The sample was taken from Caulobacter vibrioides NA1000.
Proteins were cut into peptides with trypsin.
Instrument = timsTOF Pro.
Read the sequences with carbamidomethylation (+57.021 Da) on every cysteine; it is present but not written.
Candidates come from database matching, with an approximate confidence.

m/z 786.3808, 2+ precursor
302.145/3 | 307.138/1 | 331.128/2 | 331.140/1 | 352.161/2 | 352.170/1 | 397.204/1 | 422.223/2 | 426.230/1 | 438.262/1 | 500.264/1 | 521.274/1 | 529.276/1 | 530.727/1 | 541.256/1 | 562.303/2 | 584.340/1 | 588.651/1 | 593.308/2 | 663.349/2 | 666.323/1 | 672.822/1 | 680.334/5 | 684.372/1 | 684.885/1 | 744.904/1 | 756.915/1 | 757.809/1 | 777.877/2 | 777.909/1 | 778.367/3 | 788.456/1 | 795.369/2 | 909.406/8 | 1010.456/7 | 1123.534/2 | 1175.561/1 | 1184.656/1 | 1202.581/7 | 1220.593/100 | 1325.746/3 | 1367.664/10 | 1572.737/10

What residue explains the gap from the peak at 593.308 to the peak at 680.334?
The match is serine (S): gap 87.026, residue mass 87.032.

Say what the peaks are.
593.308: y5, 680.334: y6, 795.369: y7, 909.406: y8, 1010.456: y9, 1123.534: y10, 1220.593: y11, 1367.664: y12, 352.170: b3, 562.303: b5, 663.349: b6, 1202.581: y11-18, 777.877: p-17^2+

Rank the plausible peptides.
#1 FGFPLTNDSSMSLR 99%

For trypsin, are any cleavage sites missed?
None present.

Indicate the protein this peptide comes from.
Outer membrane protein assembly factor BamA (bamA, A0A0H3C9L0), residues 528 to 541.

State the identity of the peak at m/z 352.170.
What appears at m/z 352.170 is b3, namely the first 3 residues (FGF), charge 1+.

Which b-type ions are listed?
b3, b5 and b6.